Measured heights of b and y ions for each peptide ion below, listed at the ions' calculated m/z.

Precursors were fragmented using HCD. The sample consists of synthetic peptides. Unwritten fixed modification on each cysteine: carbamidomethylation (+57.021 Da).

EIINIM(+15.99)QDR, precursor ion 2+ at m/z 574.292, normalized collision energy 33
175.119=22 <y1>
243.134=61 <b2>
283.124=1 <y4²⁺>
290.146=8 <y2>
339.666=7 <y5²⁺>
356.218=6 <b3>
396.687=6 <y6²⁺>
418.204=25 <y3>
453.229=13 <y7²⁺>
470.261=6 <b4>
509.771=1 <y8²⁺>
565.240=71 <y4>
583.345=2 <b5>
678.324=45 <y5>
792.367=100 <y6>
905.451=53 <y7>
1018.535=1 <y8>

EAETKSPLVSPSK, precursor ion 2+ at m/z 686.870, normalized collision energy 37
147.113=26 <y1>
201.087=27 <b2>
234.145=36 <y2>
330.130=16 <b3>
331.198=100 <y3>
418.230=83 <y4>
431.177=7 <b4>
471.785=3 <y9²⁺>
517.298=18 <y5>
522.308=5 <y10²⁺>
559.272=5 <b5>
586.830=4 <y11²⁺>
622.348=6 <y12²⁺>
630.382=5 <y6>
646.304=16 <b6>
727.435=64 <y7>
743.357=1 <b7>
814.467=69 <y8>
856.441=5 <b8>
942.562=22 <y9>
955.509=3 <b9>
1042.542=5 <b10>
1043.609=19 <y10>
1172.652=7 <y11>

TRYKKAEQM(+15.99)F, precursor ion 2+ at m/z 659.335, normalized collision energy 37
258.156=49 <b2>
439.248=48 <b7²⁺>
503.277=63 <b8²⁺>
549.314=75 <b4>
677.409=58 <b5>
748.446=54 <b6>
877.489=100 <b7>
1005.548=54 <b8>

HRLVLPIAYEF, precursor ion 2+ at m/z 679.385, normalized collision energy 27
166.086=77 <y1>
295.129=33 <y2>
358.732=14 <b6²⁺>
415.274=23 <b7²⁺>
450.793=74 <b8²⁺>
458.192=12 <y3>
506.320=12 <b4>
532.324=45 <b9²⁺>
596.846=38 <b10²⁺>
619.404=54 <b5>
739.366=21 <y6>
829.541=29 <b7>
852.450=11 <y7>
900.578=100 <b8>
1063.641=48 <b9>